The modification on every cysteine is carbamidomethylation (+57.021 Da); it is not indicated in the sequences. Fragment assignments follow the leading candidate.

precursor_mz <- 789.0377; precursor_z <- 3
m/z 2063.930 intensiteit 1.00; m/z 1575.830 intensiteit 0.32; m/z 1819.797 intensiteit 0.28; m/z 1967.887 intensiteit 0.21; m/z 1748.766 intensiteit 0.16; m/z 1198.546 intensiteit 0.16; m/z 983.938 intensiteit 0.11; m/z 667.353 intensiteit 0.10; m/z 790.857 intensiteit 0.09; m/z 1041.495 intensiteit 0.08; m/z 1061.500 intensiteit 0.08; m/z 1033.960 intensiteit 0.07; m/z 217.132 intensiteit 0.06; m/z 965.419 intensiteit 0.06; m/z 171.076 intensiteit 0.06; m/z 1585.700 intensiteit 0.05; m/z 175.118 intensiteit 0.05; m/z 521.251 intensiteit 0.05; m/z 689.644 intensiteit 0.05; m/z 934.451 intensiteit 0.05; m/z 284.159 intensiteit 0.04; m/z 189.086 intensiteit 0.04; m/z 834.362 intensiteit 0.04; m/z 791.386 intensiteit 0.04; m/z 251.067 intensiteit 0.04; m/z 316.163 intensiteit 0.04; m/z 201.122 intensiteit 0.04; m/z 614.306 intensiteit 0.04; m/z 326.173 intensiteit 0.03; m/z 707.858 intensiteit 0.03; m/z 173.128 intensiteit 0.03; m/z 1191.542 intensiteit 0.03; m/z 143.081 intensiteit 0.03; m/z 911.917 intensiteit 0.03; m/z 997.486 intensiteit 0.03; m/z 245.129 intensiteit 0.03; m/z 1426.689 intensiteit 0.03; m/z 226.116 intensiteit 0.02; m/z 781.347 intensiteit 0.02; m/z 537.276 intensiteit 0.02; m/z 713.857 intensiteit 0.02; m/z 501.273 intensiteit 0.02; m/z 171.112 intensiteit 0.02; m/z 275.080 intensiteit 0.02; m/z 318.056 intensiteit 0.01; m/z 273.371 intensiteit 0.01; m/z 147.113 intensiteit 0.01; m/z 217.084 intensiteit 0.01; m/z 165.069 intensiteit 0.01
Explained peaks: 175.118 is y1 +R, 537.276 is y4 +YAQ, 834.362 is y6 +CH, 1198.546 is y9 +HQV, 1585.700 is y12 +CNI, 1748.766 is y13 +Y, 1819.797 is y14 +A, 983.938 is y15(2+) +F, 2063.930 is y16 +P, 189.086 is b2 +ST, 171.076 is b2-18, 284.159 is b3-18, 217.132 is internal-PF-28, 245.129 is internal-PF, 275.080 is internal-CN, 316.163 is internal-PFA
Interpretation: STLPFAYCNIHQVCHYAQR
Probability: 99%
Lower-ranked matches: -
Modified residues: only the fixed ones
Error: +0.9 ppm
Matched intensity: 56%
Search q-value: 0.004
Precursor neutral mass: 2364.091 Da
Cleavage: one end was not made by the enzyme
Order not shown by the fragments: S1-T2, C8-I10, H11-V13, C14-H15, Y16-Q18

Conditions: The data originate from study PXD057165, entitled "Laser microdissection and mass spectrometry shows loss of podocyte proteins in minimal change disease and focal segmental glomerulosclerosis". Organism(s): Homo sapiens. The sample: material: kidney glomeruli (laser-microdissected, FFPE biopsy); clinical group: membranous nephropathy. Enzymatic digestion was performed using trypsin. The mass spectrometer used for acquisition was Q Exactive.